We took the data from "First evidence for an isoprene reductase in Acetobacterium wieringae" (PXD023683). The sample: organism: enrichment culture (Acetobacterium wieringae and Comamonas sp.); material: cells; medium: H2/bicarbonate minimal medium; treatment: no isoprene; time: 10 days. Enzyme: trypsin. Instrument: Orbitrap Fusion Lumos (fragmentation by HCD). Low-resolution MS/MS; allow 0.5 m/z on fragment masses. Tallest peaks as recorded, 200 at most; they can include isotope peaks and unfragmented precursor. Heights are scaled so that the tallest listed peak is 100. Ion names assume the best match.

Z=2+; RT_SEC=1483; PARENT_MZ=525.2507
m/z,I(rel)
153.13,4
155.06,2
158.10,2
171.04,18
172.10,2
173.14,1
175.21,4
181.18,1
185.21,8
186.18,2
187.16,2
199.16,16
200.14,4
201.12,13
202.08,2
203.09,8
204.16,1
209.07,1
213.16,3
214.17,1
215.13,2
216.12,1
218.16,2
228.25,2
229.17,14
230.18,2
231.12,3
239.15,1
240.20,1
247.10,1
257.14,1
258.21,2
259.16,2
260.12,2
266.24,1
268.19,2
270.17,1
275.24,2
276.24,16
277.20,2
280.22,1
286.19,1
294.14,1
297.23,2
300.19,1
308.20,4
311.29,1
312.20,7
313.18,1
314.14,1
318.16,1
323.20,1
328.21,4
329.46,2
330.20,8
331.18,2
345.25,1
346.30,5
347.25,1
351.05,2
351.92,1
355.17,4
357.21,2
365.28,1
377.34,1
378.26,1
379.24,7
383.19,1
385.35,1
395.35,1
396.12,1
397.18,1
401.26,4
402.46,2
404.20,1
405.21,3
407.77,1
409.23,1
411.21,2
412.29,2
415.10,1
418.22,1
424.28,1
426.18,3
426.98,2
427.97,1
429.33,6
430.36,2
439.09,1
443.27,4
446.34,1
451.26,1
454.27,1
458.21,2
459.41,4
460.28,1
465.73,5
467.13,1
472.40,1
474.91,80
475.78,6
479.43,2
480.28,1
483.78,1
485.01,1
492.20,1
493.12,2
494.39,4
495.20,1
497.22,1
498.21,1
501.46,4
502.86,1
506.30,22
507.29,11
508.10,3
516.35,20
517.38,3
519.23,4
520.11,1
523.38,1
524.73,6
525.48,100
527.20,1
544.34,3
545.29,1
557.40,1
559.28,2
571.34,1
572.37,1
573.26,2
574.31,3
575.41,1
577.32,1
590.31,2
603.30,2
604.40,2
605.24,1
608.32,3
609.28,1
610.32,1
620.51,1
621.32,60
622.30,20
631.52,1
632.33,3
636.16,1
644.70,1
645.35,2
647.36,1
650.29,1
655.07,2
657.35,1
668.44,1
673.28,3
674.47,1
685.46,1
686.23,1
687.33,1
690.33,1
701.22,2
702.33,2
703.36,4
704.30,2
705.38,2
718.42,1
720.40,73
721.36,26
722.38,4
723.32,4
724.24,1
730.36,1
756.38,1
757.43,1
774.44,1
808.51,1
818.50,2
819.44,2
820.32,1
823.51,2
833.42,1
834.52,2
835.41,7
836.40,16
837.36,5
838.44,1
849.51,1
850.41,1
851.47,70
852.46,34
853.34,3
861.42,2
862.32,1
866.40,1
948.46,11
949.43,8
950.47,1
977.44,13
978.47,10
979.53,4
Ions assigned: [(175.21, "y(1)"), (276.24, "y(2)"), (405.21, "y(3)"), (506.30, "y(4)"), (621.32, "y(5)"), (720.40, "y(6)"), (851.47, "y(7)"), (948.46, "y(8)"), (474.91, "y(8)++"), (199.16, "b(2)"), (330.20, "b(3)"), (429.33, "b(4)"), (544.34, "b(5)"), (645.35, "b(6)"), (158.10, "y(1)-NH3"), (258.21, "y(2)-H2O"), (603.30, "y(5)-H2O"), (703.36, "y(6)-NH3"), (312.20, "b(3)-H2O"), (411.21, "b(4)-H2O"), (171.04, "a(2)"), (516.35, "parent-H2O++"), (430.36, "b(4) isotope"), (545.29, "b(5) isotope"), (622.30, "y(5) isotope"), (704.30, "y(6)-NH3 isotope"), (721.36, "y(6) isotope"), (852.46, "y(7) isotope"), (949.43, "y(8) isotope")]
Candidates, best first: {"TPMVDTETR": "99%"}
Modifications: none | Formula: C42H72N12O17S | Share of listed intensity explained: 51% | Backbone bonds with an ion: 8 of 8 | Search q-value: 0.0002 | Precursor neutral mass: 1048.487 Da | Order not shown by the fragments: none